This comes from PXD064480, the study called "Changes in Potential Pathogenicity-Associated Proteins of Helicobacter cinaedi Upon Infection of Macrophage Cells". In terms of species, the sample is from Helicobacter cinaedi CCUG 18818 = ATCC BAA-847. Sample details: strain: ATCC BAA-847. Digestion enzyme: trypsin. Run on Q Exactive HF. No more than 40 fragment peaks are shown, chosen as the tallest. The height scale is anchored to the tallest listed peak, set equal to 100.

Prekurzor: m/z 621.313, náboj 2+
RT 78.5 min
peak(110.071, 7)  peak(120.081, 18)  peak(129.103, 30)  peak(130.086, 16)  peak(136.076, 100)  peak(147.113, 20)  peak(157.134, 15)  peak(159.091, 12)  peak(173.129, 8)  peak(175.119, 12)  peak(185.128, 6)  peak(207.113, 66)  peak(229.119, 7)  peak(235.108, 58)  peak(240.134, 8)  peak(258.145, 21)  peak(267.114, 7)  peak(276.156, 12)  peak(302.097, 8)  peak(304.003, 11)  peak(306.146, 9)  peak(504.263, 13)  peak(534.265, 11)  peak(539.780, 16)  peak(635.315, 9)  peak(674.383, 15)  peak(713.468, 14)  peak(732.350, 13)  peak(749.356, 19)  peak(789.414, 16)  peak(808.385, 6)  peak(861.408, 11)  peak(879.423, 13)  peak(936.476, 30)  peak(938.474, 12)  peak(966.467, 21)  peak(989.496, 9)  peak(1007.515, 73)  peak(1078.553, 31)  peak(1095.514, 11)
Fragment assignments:
ion	m/z
imm Y	136.076
y8	1007.515
a2	207.113
b2	235.108
y9	1078.553
y1-H2O	129.103
y7	936.476
y2-H2O	258.145
b8	966.467
y1	147.113
imm F	120.081
y1-NH3	130.086
y9++	539.780
y6	789.414
y5	674.383
y8++	504.263
a8	938.474
y2	276.156
b9	1095.514
b3	306.146
Best candidate: YAAFDRIEEK - secure
Modifications: none
Molecular formula: C56H84N14O18
Intensity explained: 74%
Protein: Small ribosomal subunit protein uS7 (rpsG, A0AAI8MPA9)
Specificity: one end was not made by the enzyme
Stretches of unproven order: R6-E8